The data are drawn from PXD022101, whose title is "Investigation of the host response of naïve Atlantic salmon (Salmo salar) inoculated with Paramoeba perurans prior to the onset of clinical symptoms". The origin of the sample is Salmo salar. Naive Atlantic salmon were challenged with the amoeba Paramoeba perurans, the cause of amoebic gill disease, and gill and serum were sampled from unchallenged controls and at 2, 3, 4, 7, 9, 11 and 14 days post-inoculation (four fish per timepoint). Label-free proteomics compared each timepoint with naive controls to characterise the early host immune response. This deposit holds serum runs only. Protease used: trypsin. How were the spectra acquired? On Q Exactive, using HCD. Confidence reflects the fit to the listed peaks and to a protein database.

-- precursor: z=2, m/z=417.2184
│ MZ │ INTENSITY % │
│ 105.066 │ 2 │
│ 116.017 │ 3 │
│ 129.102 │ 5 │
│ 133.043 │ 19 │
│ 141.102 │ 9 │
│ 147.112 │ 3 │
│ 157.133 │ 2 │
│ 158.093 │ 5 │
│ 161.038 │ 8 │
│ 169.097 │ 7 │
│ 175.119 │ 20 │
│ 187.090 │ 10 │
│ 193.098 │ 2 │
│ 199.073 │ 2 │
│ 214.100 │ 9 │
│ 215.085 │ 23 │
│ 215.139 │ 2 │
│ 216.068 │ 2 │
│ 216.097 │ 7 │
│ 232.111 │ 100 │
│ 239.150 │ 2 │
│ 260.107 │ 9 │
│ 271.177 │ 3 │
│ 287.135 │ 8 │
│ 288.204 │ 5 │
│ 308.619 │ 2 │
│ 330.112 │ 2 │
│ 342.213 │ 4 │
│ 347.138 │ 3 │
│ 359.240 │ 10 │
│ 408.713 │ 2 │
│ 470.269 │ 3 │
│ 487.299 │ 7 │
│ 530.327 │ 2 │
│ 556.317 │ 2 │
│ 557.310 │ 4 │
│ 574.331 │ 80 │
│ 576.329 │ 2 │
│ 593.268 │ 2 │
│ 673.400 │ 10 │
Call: C[Carbamidomethyl]VSQALR
Est. probability: 99%
Theoretical neutral mass: 832.4225 Da
Precursor error: -0.3 ppm
Share of listed intensity explained: 74%
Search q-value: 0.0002
From protein: Complement component C8 alpha chain (c8a, A0A1S3LZ65)
Location: 140-146
Taxon: Salmo salar
Neutral mass: 832.422 Da
Interpreted peaks: 133.043 -> a1; 158.093 -> y1-NH3; 175.119 -> y1; 216.097 -> SQ internal; 232.111 -> a2; 260.107 -> b2; 271.177 -> y2-NH3; 287.135 -> SQA internal; 288.204 -> y2; 342.213 -> y3-NH3; 347.138 -> b3; 359.240 -> y3; 470.269 -> y4-NH3; 487.299 -> y4; 556.317 -> y5-H2O; 557.310 -> y5-NH3; 574.331 -> y5; 673.400 -> y6